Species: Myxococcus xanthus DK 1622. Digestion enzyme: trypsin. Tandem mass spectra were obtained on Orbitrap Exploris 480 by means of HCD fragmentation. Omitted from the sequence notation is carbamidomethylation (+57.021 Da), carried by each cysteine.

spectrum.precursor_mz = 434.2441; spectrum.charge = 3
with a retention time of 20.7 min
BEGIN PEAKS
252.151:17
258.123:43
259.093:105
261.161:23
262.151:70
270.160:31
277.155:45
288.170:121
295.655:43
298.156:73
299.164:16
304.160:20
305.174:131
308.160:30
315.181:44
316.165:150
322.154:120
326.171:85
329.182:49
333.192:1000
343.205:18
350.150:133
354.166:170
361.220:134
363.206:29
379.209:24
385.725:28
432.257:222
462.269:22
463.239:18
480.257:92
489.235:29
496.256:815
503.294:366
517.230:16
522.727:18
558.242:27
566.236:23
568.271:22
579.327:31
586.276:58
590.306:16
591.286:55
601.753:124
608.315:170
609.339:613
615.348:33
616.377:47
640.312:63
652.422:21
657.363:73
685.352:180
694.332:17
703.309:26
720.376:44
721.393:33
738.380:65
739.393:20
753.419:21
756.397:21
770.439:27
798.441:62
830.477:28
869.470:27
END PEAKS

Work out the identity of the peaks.
252.151 y5²⁺, 262.151 y2, 329.182 int. AAVS, 343.205 y3-H2O, 361.220 y3, 432.257 y4, 503.294 y5, 568.271 b6-H2O, 586.276 b6, 615.348 y12²⁺, 616.377 y6, 685.352 b7, 770.439 a8, 798.441 b8, 830.477 y8, 869.470 b9

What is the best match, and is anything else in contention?
1. AGVDKDVLAAVSR (99%)

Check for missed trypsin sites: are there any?
1 in total, after K5.

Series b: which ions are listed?
b6, b7, b8 and b9.

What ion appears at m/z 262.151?
For m/z 262.151, the assignment is y2: the last 2 residues (SR), charge 1+.

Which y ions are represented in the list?
y2, y3, y4, y5, y6, y8 and y12.